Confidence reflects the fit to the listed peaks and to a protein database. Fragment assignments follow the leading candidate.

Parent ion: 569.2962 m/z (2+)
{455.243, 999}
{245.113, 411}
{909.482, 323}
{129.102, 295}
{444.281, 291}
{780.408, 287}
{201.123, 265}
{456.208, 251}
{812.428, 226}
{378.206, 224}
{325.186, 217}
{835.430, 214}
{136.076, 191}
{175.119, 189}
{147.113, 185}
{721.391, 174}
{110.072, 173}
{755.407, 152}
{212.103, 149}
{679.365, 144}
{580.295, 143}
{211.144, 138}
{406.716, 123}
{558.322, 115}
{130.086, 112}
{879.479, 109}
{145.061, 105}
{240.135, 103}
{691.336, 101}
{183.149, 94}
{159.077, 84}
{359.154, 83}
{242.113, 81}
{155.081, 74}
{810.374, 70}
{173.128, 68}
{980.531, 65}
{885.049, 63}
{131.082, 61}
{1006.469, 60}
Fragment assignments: y1 175.119, y6 755.407, y6^2 378.206, y7 812.428, y7^2 406.716, y8 909.482, y8^2 455.243, a2 201.123
Putative peptide: DLPGPEEKPR, toss-up
Observed mass: 1136.578 Da

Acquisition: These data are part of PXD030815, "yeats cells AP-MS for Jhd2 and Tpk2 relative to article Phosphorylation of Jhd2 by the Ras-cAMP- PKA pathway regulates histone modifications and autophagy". Species sampled: Saccharomyces cerevisiae. The sample: material: affinity-purified protein complexes from cell lysate; medium: YPD rich medium; time: grown to OD600 1.0; extract: anti-FLAG or IgG bead affinity purification, on-bead trypsin digest. Proteins were digested with trypsin. Instrument = Q Exactive HF; fragmentation = HCD.